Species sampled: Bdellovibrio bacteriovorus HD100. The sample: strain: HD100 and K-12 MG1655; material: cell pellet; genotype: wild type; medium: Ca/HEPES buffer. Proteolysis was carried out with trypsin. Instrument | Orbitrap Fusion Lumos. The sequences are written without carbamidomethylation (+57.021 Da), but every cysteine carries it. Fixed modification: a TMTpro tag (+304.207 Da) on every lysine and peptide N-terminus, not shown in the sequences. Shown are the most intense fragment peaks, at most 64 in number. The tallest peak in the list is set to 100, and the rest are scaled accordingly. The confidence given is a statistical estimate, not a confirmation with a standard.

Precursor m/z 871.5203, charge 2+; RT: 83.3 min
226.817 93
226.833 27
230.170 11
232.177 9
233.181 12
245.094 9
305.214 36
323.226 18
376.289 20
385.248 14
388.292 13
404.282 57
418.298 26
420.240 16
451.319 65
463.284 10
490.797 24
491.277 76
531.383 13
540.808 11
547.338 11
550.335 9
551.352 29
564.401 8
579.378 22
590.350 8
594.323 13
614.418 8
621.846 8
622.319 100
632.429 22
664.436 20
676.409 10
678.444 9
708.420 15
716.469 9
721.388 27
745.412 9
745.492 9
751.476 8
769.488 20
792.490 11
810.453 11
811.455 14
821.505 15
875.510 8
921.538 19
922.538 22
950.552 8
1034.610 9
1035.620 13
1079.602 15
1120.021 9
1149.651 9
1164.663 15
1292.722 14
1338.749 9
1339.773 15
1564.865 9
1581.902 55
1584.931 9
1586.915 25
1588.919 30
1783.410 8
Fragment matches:
ion	m/z
y1	451.319
y2	579.378
y3	708.420
y4	821.505
y5	950.552
y8	1338.749
b1	404.282
b2	551.352
b3	664.436
b4	792.490
b5	921.538
b6	1034.610
a1	376.289
intact tag	305.214
b5 13C	922.538
Suggested sequence: VFLQELEQK
Match confidence: 99%
Close rivals: none in contention
Modifications: only the fixed ones
Formula: C68[13C]14H134N14[15N]4O22
Matched intensity: 28%
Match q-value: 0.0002
Observed mass: 1741.026 Da